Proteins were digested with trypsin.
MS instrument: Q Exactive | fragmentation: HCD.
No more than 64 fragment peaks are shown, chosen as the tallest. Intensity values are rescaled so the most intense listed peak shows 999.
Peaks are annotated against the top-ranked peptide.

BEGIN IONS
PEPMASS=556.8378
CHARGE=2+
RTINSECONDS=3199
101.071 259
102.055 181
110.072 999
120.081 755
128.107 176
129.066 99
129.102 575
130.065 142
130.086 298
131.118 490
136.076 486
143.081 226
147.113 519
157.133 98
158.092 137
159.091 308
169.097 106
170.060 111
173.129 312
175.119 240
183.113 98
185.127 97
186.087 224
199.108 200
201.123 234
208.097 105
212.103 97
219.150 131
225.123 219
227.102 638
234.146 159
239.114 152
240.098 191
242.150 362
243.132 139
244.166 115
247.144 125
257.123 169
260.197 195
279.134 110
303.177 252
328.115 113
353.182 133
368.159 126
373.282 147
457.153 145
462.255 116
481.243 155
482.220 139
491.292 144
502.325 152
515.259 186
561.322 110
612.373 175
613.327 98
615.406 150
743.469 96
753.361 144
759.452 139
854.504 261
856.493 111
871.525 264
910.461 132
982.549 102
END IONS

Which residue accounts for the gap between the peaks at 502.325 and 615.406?
The step is 113.081; leucine or isoleucine (L/I) has residue mass 113.084 and matches it.

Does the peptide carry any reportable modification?
Modifications to report: none.

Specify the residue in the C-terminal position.
Lysine (K)

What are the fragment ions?
101.07: imm Q, 102.06: imm E, 129.10: y1-18, 130.09: y1-17, 147.11: y1, 225.12: b2-17, 242.15: b2, 260.20: y2, 353.18: b3-17, 373.28: y3, 481.24: b4-17, 491.29: y8-18^2, 502.33: y4, 615.41: y5, 743.47: y6, 854.50: y7-17, 871.53: y7, 982.55: y8-17

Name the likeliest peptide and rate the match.
LQQQLELLK (0.99)

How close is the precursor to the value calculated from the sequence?
Error in ppm: +0.8 (calculated m/z 556.8373).

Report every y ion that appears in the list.
y1, y2, y3, y4, y5, y6 and y7.

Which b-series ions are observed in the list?
b2.

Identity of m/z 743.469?
What appears at m/z 743.469 is y6, namely the last 6 residues (QLELLK), charge 1+.